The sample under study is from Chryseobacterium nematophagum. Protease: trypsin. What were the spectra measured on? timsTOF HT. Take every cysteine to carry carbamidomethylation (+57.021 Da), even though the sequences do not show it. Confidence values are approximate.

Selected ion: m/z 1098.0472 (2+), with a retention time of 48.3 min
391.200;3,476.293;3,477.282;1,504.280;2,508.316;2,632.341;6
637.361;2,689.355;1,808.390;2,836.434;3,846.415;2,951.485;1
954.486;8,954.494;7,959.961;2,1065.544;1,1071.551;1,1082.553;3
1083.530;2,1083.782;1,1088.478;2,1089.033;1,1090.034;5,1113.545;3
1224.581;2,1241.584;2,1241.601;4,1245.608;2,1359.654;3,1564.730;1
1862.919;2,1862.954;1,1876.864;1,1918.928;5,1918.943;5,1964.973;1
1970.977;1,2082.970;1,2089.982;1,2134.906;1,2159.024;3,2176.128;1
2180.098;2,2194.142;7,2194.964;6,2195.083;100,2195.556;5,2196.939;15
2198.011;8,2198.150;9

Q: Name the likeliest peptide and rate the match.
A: LYGGIQGFNYQPGYEYVVK
Probability correct: 0.99

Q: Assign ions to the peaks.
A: 2195.083 (precursor); 954.494 (y8); 632.341 (b6); 1918.928 (y17); 1241.601 (b11); 836.434 (b8); 391.200 (b4); 1359.654 (y11); 1082.553 (y9); 1113.545 (b10); 637.361 (y5); 959.961 (y17++); 846.415 (y14++); 1245.608 (y10); 1224.581 (b11-NH3); 508.316 (y4); 504.280 (b5); 689.355 (b7); 1089.033 (precursor-H2O++); 1065.544 (y9-NH3)

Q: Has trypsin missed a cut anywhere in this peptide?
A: The peptide contains none.

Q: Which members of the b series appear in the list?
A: b4, b5, b6, b7, b8, b10 and b11.

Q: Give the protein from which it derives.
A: DUF4377 domain-containing protein (D1631_17285, A0A3M7TMP7), residues 134 to 152; number of other genes with the same peptide: 1.

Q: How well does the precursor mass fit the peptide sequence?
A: Error +2.9 ppm vs. calculated m/z 1098.0440.